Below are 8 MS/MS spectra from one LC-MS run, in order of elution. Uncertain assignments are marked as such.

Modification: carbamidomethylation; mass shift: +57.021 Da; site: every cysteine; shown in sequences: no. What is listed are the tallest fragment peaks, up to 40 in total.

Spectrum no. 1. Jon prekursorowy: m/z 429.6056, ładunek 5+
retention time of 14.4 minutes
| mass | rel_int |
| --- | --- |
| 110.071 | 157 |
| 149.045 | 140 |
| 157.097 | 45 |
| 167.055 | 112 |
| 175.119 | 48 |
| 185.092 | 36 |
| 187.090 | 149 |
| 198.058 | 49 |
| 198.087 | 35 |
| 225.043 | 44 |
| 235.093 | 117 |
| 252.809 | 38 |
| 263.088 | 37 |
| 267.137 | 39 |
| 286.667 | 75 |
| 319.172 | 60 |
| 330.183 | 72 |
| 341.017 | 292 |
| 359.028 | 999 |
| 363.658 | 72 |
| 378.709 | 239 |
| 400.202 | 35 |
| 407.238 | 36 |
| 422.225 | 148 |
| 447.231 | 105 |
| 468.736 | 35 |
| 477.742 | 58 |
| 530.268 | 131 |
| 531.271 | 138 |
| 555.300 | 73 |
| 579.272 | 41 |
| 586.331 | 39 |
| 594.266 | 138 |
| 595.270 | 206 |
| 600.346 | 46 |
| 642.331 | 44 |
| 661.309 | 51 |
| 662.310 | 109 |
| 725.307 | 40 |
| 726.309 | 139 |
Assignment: [-17.0265]-QSLGHGQHGSGSGQSPSPSRGR (0.60)
Observed mass: 2142.992 Da
Peak annotations: 378.709 (y7++); 110.071 (imm(H)); 422.225 (y8++); 286.667 (y5++); 555.300 (y5-NH3+); 330.183 (y6++); 477.742 (y9-NH3++); 175.119 (y1+); 642.331 (y6-NH3+); 252.809 (y7+++)
Probably co-isolated: MMM[+15.9949]QSGR (2+, m/z 428.68): 263.088 (b2+); 319.172 (y3+); 447.231 (y4+); 594.266 (y5+); 725.307 (y6+)

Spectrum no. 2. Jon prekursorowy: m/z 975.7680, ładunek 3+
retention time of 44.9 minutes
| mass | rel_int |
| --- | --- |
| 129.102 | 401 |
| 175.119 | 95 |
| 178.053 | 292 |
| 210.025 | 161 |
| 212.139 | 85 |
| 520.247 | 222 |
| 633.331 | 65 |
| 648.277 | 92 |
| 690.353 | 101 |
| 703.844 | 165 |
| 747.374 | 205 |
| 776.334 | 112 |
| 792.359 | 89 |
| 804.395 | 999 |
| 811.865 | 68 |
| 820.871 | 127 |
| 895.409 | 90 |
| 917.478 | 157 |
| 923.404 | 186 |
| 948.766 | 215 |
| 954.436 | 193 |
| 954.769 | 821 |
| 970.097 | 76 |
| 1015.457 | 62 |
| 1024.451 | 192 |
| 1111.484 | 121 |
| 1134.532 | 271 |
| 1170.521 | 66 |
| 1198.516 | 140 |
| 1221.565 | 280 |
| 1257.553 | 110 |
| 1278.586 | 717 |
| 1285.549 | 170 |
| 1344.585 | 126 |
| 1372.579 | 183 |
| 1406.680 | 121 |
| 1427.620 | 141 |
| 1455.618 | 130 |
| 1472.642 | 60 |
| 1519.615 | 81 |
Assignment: [+42.0106]-TTCSRQFTSSSSM[+15.9949]KGSCGIGGGIGGGSSR (0.99)
Formula: C113H189N39O46S3
Bond coverage: 19 of 28
Observed mass: 2924.282 Da
Peak annotations: 804.395 (y10+); 1278.586 (y15+); 1221.565 (y14+); 1134.532 (y13+); 520.247 (y6+); 747.374 (y9+); 954.436 (parent-CH4SO+++); 1024.451 (b8+); 923.404 (b7+); 1372.579 (b12+); 1285.549 (b11+); 703.844 (y16++); 917.478 (y11+); 1198.516 (b10+); 1455.618 (b13-CH4SO+); 820.871 (y18++); 1344.585 (a12+); 1406.680 (y16+); 1111.484 (b9+); 776.334 (b6+); 1257.553 (a11+); 690.353 (y8+); 175.119 (y1+); 648.277 (b5+); 895.409 (a7+); 1519.615 (b13+); 970.097 (parent-NH3+++); 811.865 (y18-H2O++); 1170.521 (a10+); 633.331 (y7+)

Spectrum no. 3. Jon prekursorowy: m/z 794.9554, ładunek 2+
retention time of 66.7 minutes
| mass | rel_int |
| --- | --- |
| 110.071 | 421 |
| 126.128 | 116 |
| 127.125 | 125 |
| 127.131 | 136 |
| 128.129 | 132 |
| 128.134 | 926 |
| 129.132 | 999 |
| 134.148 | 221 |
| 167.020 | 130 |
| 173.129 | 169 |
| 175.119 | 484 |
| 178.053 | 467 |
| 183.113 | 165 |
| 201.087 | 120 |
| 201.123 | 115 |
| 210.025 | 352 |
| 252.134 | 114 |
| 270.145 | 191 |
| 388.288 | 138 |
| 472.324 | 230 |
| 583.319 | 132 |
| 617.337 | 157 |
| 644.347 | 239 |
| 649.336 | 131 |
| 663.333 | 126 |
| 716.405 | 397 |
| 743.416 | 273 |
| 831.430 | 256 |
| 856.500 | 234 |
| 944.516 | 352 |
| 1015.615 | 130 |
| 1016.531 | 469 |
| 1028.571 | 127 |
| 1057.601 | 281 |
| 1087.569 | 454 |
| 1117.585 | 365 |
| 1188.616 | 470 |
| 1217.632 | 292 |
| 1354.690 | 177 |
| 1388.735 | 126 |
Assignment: SGSSRVLITTDLLAR (0.60)
Observed mass: 1587.896 Da
Peak annotations: 175.119 (y1+); 1117.585 (b11+); 472.324 (y4+); 1015.615 (y9+)

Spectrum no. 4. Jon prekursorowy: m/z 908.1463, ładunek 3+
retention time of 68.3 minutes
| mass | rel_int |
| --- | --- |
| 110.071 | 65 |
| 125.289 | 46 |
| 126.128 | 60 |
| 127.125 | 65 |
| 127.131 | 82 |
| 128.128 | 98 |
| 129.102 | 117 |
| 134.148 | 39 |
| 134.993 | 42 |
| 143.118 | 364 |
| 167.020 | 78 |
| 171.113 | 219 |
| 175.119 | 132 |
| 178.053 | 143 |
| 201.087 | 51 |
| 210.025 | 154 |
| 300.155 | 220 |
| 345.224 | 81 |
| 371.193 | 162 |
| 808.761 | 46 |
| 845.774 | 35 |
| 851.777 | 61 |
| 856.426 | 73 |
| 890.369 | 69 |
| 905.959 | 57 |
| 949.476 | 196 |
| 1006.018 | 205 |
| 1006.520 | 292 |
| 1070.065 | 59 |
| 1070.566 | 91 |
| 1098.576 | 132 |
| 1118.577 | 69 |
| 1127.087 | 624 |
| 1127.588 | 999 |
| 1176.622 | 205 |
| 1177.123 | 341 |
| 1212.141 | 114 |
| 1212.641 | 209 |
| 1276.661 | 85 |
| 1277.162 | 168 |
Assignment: GIEAVGGKLSVTATRENMAYTVEGIR (0.90)
Formula: C116H196N34O39S
Bond coverage: 12 of 25
Observed mass: 2721.417 Da
Peak annotations: 1127.588 (y21++ isotope); 1127.087 (y21++); 143.118 (a2+); 1177.123 (y22++ isotope); 1006.520 (y18++ isotope); 300.155 (b3+); 171.113 (b2+); 1212.641 (y23++ isotope); 1176.622 (y22++); 1006.018 (y18++); 949.476 (y17++); 1277.162 (y24++ isotope); 371.193 (b4+); 1098.576 (y20++); 175.119 (y1+); 1212.141 (y23++); 1070.566 (y19++ isotope); 1276.661 (y24++); 345.224 (y3+); 856.426 (y15++); 1118.577 (y21-NH3++); 1070.065 (y19++); 905.959 (y16++); 201.087 (internal EA)

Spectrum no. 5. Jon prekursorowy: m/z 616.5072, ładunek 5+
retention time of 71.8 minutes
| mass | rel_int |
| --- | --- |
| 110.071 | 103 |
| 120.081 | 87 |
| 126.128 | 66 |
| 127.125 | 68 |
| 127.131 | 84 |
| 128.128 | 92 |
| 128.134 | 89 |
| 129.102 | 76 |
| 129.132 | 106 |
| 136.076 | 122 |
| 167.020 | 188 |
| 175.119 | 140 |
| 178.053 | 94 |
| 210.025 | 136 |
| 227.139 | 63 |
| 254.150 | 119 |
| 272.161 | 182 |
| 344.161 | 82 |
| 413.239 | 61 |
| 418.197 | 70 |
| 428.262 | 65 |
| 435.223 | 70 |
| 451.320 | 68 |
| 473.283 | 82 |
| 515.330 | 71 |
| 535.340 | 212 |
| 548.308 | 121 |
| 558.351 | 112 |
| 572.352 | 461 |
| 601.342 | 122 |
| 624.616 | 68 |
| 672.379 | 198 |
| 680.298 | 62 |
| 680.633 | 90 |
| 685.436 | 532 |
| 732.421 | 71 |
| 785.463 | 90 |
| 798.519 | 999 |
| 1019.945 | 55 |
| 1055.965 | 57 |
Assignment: EHGAFDAVKCTHWAEGGQGALALAQAVQR (0.60)
Observed mass: 3077.500 Da
Peak annotations: 672.379 (y6+); 175.119 (y1+); 601.342 (y5+); 110.071 (imm(H)); 680.633 (b19+++ isotope); 785.463 (y7+); 120.081 (imm(F)); 473.283 (y4+); 680.298 (b19+++); 1019.945 (b19++)

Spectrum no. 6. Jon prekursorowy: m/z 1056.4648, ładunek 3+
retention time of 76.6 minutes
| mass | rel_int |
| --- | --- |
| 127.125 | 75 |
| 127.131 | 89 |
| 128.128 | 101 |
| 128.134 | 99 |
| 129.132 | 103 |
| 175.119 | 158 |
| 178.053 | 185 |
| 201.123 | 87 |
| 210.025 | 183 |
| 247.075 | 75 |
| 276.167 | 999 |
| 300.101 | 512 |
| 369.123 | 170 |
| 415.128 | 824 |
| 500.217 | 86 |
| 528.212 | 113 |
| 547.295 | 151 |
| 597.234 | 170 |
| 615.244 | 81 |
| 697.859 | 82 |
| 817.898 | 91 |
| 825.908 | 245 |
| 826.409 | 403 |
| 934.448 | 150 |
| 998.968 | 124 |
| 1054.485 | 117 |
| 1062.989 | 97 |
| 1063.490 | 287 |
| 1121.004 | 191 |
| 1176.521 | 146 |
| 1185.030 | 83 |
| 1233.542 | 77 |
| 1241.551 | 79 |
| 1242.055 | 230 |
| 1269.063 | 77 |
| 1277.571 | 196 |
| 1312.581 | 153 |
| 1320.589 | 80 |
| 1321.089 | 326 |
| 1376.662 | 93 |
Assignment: [-17.0265]-QGMDLSANQDEETDQETFQLEIDRDTR (0.90)
Formula: C128H199N37O55S
Bond coverage: 10 of 26
Observed mass: 3166.373 Da
Peak annotations: 276.167 (y2+); 415.128 (b4+); 300.101 (b3+); 826.409 (y13++ isotope); 825.908 (y13++); 597.234 (b6-H2O+); 175.119 (y1+); 547.295 (y4+); 1054.485 (y17-NH3++); 528.212 (b5+); 1062.989 (y17++); 201.123 (internal LS); 500.217 (a5+); 615.244 (b6+); 1320.589 (y22++); 1241.551 (y20++); 247.075 (internal MD)

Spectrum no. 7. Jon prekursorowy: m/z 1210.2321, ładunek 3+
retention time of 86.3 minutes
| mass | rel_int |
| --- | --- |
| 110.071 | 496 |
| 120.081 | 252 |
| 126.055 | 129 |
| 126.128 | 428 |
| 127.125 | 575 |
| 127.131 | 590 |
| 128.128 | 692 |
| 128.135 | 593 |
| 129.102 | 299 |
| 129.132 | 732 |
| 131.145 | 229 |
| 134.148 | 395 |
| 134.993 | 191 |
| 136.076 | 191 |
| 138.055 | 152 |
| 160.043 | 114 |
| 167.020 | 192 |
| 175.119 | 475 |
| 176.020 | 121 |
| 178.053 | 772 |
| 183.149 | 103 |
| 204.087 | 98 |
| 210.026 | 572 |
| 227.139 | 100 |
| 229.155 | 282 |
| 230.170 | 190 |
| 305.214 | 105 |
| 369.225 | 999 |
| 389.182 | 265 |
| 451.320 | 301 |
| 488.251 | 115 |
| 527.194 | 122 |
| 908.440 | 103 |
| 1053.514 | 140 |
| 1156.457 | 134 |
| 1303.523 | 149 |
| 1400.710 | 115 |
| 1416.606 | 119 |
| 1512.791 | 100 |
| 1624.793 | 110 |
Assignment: EEMHLEDSANFIKYETNLTFVGCVGM[+15.9949]LDPPR (0.60)
Observed mass: 3627.674 Da
Peak annotations: 369.225 (y3+); 110.071 (imm(H)); 175.119 (y1+); 120.081 (imm(F)); 136.076 (imm(Y)); 1303.523 (b11+); 1053.514 (y10-CH4SO+); 1156.457 (b10+); 527.194 (b4+); 1416.606 (b12+)

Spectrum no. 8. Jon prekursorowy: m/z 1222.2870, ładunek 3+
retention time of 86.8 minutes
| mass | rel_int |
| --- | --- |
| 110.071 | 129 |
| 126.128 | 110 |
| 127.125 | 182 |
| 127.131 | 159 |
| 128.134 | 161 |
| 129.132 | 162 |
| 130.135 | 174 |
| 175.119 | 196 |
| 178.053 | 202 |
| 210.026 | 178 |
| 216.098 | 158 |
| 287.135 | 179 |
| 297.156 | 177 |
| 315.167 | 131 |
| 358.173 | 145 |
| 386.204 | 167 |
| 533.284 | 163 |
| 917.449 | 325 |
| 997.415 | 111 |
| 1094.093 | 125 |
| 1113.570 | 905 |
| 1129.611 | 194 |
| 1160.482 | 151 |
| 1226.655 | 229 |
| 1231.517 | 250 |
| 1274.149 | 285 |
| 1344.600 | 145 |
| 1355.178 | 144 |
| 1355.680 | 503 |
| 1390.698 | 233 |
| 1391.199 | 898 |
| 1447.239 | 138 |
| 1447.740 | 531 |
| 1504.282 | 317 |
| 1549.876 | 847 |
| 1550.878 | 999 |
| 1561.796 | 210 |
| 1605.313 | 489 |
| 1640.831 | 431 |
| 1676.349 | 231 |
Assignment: VSQAASDLLAYCEAHVREDPLIIPVPASENPFR (0.90)
Formula: C162H254N44O51S
Bond coverage: 11 of 32
Observed mass: 3663.839 Da
Peak annotations: 1550.878 (y14+ isotope); 1113.570 (y10+); 1549.876 (y14+); 917.449 (y8+); 1390.698 (y24++); 1226.655 (y11+); 175.119 (y1+); 287.135 (internal SQA); 297.156 (b3-H2O+); 386.204 (b4+); 533.284 (y4+); 358.173 (internal SQAA); 1355.178 (y23++); 1447.239 (y25++); 315.167 (b3+); 110.071 (imm(H))

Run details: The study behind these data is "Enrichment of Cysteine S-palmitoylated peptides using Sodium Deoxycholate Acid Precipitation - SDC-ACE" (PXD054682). Species listed for the study: Acyrthosiphon pisum and Mus musculus. The sample: material: tissue membrane protein fraction (pooled TMT mix of six tissues); tmt channels: kidney, heart, brain, liver, brown adipose tissue, white adipose tissue (2 replicates each), tissue mixture; extract: SDC-ACE enriched de-palmitoylated peptides; method: TMTpro labelling, high pH RP fractionation, Orbitrap Exploris 480, HCD; fraction: high pH fraction 01. The digest was prepared with trypsin. These are HCD spectra.